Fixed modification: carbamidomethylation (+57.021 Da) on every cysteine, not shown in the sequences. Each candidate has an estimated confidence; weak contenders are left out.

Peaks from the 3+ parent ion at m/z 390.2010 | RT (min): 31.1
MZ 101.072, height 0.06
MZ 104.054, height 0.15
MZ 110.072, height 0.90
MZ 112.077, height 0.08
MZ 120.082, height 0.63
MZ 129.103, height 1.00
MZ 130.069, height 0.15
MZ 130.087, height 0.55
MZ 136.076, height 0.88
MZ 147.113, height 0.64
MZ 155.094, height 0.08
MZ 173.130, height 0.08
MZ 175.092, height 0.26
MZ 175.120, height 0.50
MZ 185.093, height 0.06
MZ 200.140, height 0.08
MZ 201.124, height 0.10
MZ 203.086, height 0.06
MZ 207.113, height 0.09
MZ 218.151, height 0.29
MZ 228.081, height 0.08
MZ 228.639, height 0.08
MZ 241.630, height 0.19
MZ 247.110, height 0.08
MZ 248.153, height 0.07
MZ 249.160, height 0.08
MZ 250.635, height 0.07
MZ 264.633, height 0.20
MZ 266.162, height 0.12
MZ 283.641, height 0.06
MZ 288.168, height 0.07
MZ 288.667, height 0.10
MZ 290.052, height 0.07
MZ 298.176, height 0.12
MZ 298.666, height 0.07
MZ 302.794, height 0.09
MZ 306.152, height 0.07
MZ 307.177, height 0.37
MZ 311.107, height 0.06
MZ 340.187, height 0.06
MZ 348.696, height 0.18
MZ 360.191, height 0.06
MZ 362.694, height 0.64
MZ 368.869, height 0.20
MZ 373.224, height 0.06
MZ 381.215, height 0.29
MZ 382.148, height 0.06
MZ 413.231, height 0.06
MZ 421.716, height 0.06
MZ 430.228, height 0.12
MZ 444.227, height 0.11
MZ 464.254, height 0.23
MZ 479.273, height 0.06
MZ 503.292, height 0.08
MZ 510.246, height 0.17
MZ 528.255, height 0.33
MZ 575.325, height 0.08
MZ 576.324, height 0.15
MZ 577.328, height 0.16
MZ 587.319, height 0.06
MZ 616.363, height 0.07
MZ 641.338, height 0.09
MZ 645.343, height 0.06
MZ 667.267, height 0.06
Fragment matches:
104.054,M immonium
110.072,H immonium
120.082,F immonium
129.103,y1-H2O
130.087,y1-NH3
136.076,Y immonium
147.113,y1
200.140,y2-H2O
201.124,y2-NH3
218.151,y2
248.153,b2-H2O
264.633,b4++
266.162,b2
311.107,internal-M[+15.9949]Y
368.869,p-CH4SO+++
381.215,y3
413.231,b3
464.254,y4-CH4SO
510.246,b4-H2O
528.255,b4
641.338,b5
Top hit: HKFDLM[+15.9949]YAK
Confidence: confident, 99%
Runners-up: none
Molecular formula: C54H81N13O14S
Mass error: +5.6 ppm
Share of listed intensity explained: 58%
Bond coverage: 7 of 8
Observed mass: 1167.581 Da

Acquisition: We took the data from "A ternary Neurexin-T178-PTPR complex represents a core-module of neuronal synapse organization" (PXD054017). The study's record names Mus musculus and Rattus norvegicus. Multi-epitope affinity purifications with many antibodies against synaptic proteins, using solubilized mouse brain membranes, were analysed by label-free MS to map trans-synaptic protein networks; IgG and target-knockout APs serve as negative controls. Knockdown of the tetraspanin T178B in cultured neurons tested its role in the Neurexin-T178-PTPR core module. Digestion was done with trypsin. Fragmentation: HCD.